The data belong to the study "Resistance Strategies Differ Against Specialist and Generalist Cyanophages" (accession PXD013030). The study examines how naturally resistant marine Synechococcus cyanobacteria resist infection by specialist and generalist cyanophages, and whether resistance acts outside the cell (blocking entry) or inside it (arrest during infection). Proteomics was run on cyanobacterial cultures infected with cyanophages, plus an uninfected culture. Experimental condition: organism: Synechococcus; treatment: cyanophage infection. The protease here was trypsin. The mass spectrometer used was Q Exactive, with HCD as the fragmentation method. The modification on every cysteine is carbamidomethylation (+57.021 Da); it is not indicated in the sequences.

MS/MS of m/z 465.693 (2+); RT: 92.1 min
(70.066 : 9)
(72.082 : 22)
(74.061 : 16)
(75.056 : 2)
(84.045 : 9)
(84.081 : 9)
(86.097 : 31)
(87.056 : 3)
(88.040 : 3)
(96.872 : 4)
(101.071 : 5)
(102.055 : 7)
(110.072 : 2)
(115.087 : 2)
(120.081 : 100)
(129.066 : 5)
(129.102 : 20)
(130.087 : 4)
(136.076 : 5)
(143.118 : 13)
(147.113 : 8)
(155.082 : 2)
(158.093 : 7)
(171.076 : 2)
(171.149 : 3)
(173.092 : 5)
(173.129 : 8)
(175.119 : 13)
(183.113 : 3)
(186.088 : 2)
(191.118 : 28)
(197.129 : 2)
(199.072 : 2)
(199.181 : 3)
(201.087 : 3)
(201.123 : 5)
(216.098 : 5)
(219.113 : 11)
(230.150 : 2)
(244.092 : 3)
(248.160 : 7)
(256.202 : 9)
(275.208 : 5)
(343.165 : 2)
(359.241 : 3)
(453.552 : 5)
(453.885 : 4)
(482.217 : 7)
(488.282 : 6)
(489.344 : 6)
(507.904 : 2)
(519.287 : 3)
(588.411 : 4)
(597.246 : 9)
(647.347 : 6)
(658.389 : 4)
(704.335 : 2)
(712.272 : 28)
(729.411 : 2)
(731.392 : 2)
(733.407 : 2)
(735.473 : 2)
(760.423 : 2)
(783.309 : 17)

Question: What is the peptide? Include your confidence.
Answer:
  FADDCFR (prob. 99%)

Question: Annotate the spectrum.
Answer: {"immonium D": 88.040, "immonium F": 120.081, "y1-NH3": 158.093, "y1": 175.119, "a2": 191.118, "b2": 219.113, "y3": 482.217, "y4": 597.246, "y5": 712.272, "y6": 783.309}

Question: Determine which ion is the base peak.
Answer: The peak at m/z 120.081 comes from immonium F, that is, the immonium ion of phenylalanine.